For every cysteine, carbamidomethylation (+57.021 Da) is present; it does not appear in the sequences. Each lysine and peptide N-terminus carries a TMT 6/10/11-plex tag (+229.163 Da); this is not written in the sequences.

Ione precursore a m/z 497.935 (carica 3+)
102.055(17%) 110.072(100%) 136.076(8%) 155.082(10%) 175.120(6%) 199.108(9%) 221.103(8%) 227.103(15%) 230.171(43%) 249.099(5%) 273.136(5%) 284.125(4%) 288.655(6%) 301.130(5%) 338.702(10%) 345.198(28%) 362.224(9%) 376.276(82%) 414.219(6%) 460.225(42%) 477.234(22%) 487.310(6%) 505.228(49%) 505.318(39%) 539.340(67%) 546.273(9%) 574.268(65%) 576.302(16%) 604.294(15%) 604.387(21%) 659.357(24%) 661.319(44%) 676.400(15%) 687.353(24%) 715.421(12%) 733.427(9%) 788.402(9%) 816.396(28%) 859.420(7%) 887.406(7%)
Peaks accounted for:
- y1 +K, 376.276
- y2 +Y, 539.340
- y3 +H, 676.400
- y3 2+, 338.702
- b1 +D, 345.198
- b2 +D, 460.225
- b3 +N, 574.268
- b4 +L, 687.353
- b5 +E, 816.396
- b6 2+ +H, 477.234
- a3, 546.273
- a4, 659.357
- a5, 788.402
- int(HY-CO), 273.136
- int(HY), 301.130
- Imm-E, 102.055
- Imm-H, 110.072
- Imm-Y, 136.076
- whole tag, 230.171
Putative IDs: {"DDNLEHYK": "almost certain"}
Source protein: Prolyl endopeptidase FAP (FAP, Q12884) | Protein positions: 671-678

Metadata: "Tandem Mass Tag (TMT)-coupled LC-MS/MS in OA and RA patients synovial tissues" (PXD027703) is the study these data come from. Sample species: Homo sapiens. Digestion: trypsin. MS instrument: Q Exactive | fragmentation: HCD.